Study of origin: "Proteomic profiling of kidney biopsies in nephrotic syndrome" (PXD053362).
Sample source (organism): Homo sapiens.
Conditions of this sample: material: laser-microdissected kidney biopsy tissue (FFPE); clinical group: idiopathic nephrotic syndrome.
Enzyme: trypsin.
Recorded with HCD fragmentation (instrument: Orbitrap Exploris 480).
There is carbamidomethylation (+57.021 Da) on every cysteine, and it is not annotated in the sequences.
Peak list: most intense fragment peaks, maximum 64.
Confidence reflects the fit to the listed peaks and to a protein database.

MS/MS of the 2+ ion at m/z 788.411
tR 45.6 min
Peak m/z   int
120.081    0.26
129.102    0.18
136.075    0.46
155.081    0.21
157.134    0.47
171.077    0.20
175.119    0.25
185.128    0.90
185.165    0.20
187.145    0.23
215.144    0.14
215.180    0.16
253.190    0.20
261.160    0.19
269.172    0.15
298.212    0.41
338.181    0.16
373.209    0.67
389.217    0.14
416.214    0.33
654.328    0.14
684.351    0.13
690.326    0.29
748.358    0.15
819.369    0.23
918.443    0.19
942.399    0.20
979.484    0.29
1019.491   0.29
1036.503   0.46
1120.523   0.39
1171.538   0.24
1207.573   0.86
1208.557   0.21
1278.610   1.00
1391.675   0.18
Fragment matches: 1278.610 (y12+) | 185.128 (b2+) | 1207.573 (y11+) | 373.209 (y3+) | 157.134 (a2+) | 298.212 (b3+) | 1120.523 (y10+) | 690.326 (y6+) | 1019.491 (y9+) | 819.369 (y7+) | 918.443 (y8+) | 129.102 (y1-H2O+) | 1391.675 (y13+)
Match: IAIASTTVETTDPEK [high]
Formula: C67H114N16O27; Theoretical neutral mass: 1574.8039 Da; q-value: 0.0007; From protein: Rab GDP dissociation inhibitor alpha (GDI1, P31150); Protein positions: 350-364; Organism: Homo sapiens; Measured neutral mass: 1574.807 Da; Peptide ends: one end was not made by the enzyme; Stretches of unproven order: I1-A2, T10-D12, P13-K15